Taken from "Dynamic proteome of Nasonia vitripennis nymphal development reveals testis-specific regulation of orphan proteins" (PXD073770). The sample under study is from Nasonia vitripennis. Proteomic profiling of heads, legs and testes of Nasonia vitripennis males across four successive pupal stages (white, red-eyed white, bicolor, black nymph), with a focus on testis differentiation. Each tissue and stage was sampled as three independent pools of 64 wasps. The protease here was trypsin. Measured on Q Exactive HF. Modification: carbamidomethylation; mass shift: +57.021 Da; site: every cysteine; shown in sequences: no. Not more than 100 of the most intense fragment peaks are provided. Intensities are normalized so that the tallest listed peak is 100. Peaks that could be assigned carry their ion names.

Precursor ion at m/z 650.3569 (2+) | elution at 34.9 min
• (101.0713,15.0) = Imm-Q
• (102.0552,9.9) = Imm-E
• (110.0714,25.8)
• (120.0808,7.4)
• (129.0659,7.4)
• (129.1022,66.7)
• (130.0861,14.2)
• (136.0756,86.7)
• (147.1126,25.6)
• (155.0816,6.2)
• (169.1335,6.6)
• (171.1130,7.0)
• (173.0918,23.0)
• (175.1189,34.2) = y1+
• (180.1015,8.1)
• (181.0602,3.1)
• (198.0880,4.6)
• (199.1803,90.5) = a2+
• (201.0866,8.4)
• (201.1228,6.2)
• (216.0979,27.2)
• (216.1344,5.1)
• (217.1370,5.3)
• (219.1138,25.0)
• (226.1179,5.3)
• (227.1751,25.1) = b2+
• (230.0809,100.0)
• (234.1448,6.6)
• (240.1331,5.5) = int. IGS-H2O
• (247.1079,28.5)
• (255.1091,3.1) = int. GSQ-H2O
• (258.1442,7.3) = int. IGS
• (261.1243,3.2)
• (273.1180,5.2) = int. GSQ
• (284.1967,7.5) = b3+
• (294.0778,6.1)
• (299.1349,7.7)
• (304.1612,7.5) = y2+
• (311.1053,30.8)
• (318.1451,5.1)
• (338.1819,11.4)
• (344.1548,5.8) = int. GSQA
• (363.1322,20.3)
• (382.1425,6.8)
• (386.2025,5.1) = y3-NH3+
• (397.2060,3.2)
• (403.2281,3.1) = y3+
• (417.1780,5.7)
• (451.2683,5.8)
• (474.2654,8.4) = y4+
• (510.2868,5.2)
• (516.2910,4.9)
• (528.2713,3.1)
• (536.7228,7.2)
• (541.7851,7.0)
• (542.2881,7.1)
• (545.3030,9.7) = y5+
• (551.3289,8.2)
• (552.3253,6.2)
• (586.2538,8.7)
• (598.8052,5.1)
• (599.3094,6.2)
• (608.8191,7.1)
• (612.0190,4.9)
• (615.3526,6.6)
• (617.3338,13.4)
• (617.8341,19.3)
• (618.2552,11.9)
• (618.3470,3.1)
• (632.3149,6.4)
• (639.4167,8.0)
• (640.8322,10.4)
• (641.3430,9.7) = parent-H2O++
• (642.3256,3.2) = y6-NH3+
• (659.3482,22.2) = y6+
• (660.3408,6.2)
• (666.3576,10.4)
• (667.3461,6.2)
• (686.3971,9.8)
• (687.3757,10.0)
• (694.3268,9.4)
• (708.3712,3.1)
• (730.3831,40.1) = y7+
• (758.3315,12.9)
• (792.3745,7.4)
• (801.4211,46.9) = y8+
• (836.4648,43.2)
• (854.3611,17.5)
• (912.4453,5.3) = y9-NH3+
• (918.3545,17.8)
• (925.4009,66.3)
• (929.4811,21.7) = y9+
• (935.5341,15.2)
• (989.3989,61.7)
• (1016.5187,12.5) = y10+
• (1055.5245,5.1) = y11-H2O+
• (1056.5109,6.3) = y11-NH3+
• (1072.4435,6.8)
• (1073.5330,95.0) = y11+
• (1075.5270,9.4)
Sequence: LIGSQAANAAVER
Estimated probability: 99%
PTMs: none
Molecular formula: C54H94N18O19
Matched intensity: 32%
Cleavages seen: 11 of 12
From protein: Lipid storage droplets surface-binding protein 1 (A0A7M7QJV7)
Residues: 132-144
Observed mass: 1298.699 Da
Probable second peptide in the scan: TNM[Oxidation]VGLDTFRK, charge 2, m/z 649.33; its peaks: y1+ 147.1126, b2+ 216.0979, b3+ 363.1322, y4+ 551.3289, y5+ 666.3576, y7+ 836.4648, y8+ 935.5341